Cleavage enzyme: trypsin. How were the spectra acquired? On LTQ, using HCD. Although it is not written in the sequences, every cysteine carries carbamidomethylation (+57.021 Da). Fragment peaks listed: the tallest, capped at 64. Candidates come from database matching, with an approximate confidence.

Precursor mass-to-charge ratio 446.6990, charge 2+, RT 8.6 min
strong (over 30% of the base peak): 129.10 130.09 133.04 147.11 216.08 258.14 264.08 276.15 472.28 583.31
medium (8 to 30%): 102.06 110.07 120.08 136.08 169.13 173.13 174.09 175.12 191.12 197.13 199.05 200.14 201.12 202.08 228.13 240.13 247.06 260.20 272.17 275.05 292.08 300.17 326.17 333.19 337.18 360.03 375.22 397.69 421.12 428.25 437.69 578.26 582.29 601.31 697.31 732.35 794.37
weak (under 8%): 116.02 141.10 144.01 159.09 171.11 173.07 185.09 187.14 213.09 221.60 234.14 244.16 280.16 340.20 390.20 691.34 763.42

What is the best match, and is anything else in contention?
CMEPVEK
Conf.: 99%

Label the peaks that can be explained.
| m/z | ion |
|---|---|
| 147.11 | y1 |
| 129.10 | y1-H2O |
| 472.28 | y4 |
| 130.09 | y1-NH3 |
| 258.14 | y2-H2O |
| 264.08 | a2 |
| 276.15 | y2 |
| 583.31 | y5-H2O |
| 133.04 | a1 |
| 292.08 | b2 |
| 326.17 | internal EPV |
| 102.06 | immonium E |
| 601.31 | y5 |
| 421.12 | b3 |
| 197.13 | internal PV |
| 169.13 | internal PV-CO |
| 732.35 | y6 |
| 375.22 | y3 |
| 437.69 | prec-H2O 2+ |

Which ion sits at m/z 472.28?
m/z 472.28 is labelled y4, which refers to the last 4 residues (PVEK), charge 1+.